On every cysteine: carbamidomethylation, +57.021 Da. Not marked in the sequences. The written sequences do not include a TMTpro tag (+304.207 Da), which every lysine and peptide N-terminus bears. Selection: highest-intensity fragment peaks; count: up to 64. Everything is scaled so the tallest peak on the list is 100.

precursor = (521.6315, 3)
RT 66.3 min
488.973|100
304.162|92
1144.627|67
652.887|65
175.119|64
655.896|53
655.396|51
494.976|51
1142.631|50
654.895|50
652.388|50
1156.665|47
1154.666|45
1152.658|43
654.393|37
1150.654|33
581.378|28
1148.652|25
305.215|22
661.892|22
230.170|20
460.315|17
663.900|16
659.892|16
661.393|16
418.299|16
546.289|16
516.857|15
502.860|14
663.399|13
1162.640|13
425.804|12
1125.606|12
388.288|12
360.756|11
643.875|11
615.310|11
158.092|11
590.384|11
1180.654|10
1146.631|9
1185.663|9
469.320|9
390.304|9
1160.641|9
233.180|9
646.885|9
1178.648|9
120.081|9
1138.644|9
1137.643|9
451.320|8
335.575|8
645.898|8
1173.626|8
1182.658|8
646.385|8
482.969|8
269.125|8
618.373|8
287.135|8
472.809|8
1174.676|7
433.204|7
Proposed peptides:
  LKS(ph)IEER (more likely than not)
  LKS(ph)LEER (less likely)
Mass alone cannot separate the I and L versions.
Precursor neutral mass: 1561.873 Da
Peaks accounted for, assuming the first:
158.092 y1-NH3
175.119 y1
287.135 y2-NH3
304.162 y2
305.215 cleaved tag
390.304 a1
418.299 b1
425.804 b2(2+)
433.204 y3
460.315 b3-H3PO4(2+)
488.973 parent-H3PO4(3+)
516.857 b4-H3PO4(2+)
546.289 y4
581.378 b5-H3PO4(2+)
615.310 y5-H3PO4
645.898 b6-H3PO4(2+)

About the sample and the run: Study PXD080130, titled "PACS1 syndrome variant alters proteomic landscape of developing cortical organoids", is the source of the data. The material is from Homo sapiens. Recorded for this sample: material: cortical organoids. The digestion used trypsin. The fragmentation method was HCD, and the measurements were made on Orbitrap Fusion Lumos.